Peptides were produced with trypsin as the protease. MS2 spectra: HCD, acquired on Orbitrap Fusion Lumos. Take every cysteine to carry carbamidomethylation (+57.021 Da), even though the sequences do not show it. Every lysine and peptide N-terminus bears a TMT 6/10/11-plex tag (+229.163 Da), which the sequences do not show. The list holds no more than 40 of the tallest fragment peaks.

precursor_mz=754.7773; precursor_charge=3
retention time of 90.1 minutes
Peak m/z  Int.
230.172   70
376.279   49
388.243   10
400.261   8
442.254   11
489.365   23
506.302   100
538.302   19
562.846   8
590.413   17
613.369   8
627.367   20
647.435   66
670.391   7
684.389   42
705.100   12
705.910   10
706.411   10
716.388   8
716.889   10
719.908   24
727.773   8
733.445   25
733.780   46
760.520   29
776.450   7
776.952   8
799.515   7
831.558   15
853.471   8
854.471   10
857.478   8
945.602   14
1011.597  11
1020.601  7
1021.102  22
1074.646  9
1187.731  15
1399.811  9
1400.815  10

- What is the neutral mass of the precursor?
  By the relation M = (m/z − 1.00728) × 3, M is 2261.310 Da.

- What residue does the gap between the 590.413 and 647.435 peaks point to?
  They sit 57.022 apart, and that matches glycine (G) (residue mass 57.021).

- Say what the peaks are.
  230.172 is whole tag, 376.279 is y1, 442.254 is b2-CH4SO, 489.365 is y2, 538.302 is b5++, 590.413 is y3, 647.435 is y4, 716.388 is b8++, 716.889 is b8++ isotope, 733.445 is parent-CH4SO+++, 733.780 is parent-CH4SO+++ isotope, 760.520 is y5, 799.515 is b3-CH4SO, 831.558 is y6, 945.602 is y7, 1011.597 is b5-CH4SO, 1074.646 is y8, 1187.731 is y9, 1399.811 is y11, 1400.815 is y11 isotope

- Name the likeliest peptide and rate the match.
  M[Oxidation]EKPDIENALGTIK (0.99)

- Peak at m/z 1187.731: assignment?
  The m/z 1187.731 peak is y9, meaning the last 9 residues (IENALGTIK), charge 1+.

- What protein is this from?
  Alkaline-shock protein (Dhaf_3506, B8FQ63), residues 1 to 14.

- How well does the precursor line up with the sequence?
  Theoretical m/z 754.7709; mass error +8.4 ppm.